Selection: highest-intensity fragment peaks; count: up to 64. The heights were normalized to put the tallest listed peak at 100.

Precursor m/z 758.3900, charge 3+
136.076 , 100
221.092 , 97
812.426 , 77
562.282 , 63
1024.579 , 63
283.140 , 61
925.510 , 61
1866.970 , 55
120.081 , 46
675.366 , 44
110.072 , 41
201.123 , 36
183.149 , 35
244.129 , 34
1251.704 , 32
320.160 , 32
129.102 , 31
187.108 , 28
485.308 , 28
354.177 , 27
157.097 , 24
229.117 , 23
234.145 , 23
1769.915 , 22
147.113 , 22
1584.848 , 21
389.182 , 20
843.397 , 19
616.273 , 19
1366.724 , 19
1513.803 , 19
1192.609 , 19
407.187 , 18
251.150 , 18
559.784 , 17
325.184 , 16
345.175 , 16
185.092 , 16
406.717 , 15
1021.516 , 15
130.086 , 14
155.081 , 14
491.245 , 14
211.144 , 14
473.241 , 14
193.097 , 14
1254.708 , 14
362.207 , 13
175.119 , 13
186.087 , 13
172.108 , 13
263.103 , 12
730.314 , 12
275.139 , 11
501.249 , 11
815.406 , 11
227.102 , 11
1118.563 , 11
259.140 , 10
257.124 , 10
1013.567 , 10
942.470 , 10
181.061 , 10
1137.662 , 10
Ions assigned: y1 at 147.113 | y2 at 234.145 | y3 at 362.207 | y4 at 491.245 | y5 at 562.282 | y6 at 675.366 | y7 at 812.426 | y7++ at 406.717 | y8 at 925.510 | y9 at 1024.579 | y10 at 1137.662 | y11 at 1251.704 | y12 at 1366.724 | y13 at 1513.803 | y14 at 1584.848 | y16 at 1769.915 | y17 at 1866.970 | b2 at 221.092 | b3 at 320.160 | y1-H2O at 129.102 | y1-NH3 at 130.086 | y3-NH3 at 345.175 | b4-H2O at 389.182 | a2 at 193.097 | internal PG at 155.081 | internal GV at 157.097 | internal SP at 185.092 | internal GQ at 186.087 | internal VS at 187.108 | internal GVS at 244.129 | internal IH at 251.150 | internal GQA at 257.124 | internal FD at 263.103 | internal PGQ at 283.140 | internal PGQA at 354.177 | internal PGQAFD at 616.273 | immonium H at 110.072 | immonium F at 120.081 | immonium Y at 136.076
Peptide: YGVSPGQAFDNIVIHIAEQSK
P(correct): 0.99
Elemental formula: C102H157N27O32; Mass error: -0.3 ppm; Explained intensity: 76%; Precursor neutral mass: 2272.148 Da

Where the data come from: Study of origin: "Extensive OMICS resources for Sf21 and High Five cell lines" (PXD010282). Species in the dataset: Spodoptera frugiperda and Trichoplusia ni. Sample details: strain: Sf21; material: cells; extract: tryptic peptides, high pH reversed-phase prefractionated; method: MaxQuant Andromeda peak list, HCD FTMS. The sample was digested using trypsin. The peak lists were processed by MaxQuant, which moves fragments of known charge to their 1+ m/z.